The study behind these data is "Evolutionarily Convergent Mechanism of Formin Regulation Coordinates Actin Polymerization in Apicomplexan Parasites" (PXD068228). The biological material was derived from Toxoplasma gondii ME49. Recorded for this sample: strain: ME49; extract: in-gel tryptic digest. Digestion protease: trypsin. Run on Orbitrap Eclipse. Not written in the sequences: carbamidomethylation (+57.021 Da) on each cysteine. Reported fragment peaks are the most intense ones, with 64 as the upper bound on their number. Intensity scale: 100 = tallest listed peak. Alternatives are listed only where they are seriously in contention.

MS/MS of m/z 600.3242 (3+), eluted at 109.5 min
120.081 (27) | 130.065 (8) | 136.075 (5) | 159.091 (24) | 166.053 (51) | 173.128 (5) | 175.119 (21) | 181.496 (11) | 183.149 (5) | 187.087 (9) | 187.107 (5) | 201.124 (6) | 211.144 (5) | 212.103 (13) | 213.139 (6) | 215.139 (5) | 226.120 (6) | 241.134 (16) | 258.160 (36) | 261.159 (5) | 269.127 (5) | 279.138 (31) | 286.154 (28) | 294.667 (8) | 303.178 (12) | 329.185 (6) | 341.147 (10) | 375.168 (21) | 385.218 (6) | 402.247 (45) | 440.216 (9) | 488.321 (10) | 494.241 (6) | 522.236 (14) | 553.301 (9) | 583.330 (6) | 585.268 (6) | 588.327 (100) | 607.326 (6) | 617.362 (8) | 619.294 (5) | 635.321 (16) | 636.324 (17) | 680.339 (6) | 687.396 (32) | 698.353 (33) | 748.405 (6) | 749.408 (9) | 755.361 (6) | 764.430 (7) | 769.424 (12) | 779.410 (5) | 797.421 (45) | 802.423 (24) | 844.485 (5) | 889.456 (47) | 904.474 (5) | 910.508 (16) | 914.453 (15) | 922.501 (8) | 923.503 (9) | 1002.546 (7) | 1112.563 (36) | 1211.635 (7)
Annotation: 588.327 is y(4), 889.456 is y(7), 797.421 is b(7), 402.247 is y(3), 1112.563 is b(10), 698.353 is b(6), 687.396 is y(5), 286.154 is y(2)-NH3, 120.081 is Imm-F, 802.423 is y(6), 159.091 is Imm-W, 175.119 is y(1), 910.508 is b(8), 303.178 is y(2), 769.424 is a(7), 341.147 is internal PQD, 440.216 is internal PQDV, 553.301 is internal PQDVL, 294.667 is y(4) 2+, 1002.546 is y(8), 1211.635 is b(11), 585.268 is internal PFPQD, 226.120 is internal PQ, 201.124 is internal LS, 583.330 is b(5), 680.339 is b(6)-H2O, 385.218 is y(3)-NH3, 183.149 is a(2), 211.144 is b(2), 173.128 is internal LS-CO, 779.410 is b(7)-H2O
ID: LPFPQDVLSDVWVQR
Confidence in the match: high, 99%
Modified residues: none
Formula: C84H127N21O23
Calculated mass: 1797.9414 Da
Precursor error: +5.2 ppm
Intensity explained: 61%
Bond coverage: 11 of 14
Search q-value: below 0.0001
Order not fixed by the main ion series: L1-P2, F3-Q5